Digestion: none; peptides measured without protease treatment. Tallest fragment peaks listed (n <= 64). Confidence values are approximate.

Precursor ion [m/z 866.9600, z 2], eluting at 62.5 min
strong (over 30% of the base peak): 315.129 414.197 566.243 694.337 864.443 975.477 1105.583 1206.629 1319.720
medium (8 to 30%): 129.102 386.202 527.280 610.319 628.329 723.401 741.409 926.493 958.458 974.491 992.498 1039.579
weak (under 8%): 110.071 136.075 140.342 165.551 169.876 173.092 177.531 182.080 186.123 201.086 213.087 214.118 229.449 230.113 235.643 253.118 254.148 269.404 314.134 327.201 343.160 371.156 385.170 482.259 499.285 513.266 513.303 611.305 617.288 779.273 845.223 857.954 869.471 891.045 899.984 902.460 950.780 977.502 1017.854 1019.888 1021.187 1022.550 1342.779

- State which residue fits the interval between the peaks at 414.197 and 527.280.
  For a gap of 113.083, the match is leucine or isoleucine (L/I), with residue mass 113.084.

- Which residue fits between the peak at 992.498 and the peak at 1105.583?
  Subtraction gives 113.085, which matches the residue mass of leucine or isoleucine (L/I) (113.084).

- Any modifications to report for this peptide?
  No reportable modification.

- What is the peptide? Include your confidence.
  AENVLTLQGLKPDTAY [very strong, 99%]

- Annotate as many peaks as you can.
  y11 at 1206.629, y12 at 1319.720, y8 at 864.443, y5 at 566.243, y10 at 1105.583, y6 at 694.337, b3 at 315.129, b4 at 414.197, y9-NH3 at 975.477, y9 at 992.498, a4 at 386.202, b5 at 527.280, b7-H2O at 723.401, b9 at 926.493, b6 at 628.329, b7 at 741.409, b10 at 1039.579, b6-H2O at 610.319, y9-H2O at 974.491, a5 at 499.285, b8 at 869.471, b2 at 201.086, prec-H2O++ at 857.954, PDTA internal at 385.170, b6-NH3 at 611.305, NV internal at 214.118, b10-NH3 at 1022.550, y1 at 182.080, a2 at 173.092, NV-CO internal at 186.123, PD internal at 213.087, NVL internal at 327.201, PDT internal at 314.134, y2 at 253.118, ENV internal at 343.160, Imm-Y at 136.075